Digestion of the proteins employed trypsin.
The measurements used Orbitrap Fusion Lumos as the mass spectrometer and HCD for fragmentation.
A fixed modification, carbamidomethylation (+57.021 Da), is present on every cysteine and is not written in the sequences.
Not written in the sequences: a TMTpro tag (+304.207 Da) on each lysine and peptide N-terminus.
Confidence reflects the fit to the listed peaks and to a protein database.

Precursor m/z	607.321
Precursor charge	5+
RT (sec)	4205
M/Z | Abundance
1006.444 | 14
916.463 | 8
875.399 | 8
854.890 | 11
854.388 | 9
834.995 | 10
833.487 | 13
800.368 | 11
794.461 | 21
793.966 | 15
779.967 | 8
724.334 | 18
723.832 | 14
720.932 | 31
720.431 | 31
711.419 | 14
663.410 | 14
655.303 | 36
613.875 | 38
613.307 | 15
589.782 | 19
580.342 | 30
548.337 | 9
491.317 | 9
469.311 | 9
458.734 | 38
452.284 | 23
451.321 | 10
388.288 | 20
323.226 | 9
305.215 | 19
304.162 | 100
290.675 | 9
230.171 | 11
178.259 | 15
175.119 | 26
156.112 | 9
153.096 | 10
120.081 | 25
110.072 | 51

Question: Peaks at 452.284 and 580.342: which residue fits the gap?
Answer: Observed difference: 128.058. Matching residue: glutamine (Q). Residue mass: 128.059.

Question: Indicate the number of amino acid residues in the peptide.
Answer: 20 residues in total.

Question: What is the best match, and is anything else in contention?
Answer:
1. FQVDKVNFHMFDVGGQRDER: 99%

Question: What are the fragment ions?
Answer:
110.072	H immonium
120.081	F immonium
175.119	y1
304.162	y2
305.215	cleaved tag
452.284	b1
458.734	y8++
548.337	internal DK
580.342	b2
589.782	y10++
613.875	b5++
655.303	y11++
663.410	b6++
711.419	b7-H2O++
720.431	b7++
720.932	b7++ iso1
723.832	y12++
724.334	y12++ iso1
793.966	b8++
794.461	b8++ iso1
800.368	y7-NH3
854.388	y14++
854.890	y14++ iso1
916.463	y8

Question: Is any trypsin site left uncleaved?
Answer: After K5 and R17; 2 in total.

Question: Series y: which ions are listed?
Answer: y1, y2, y8, y10, y11, y12 and y14.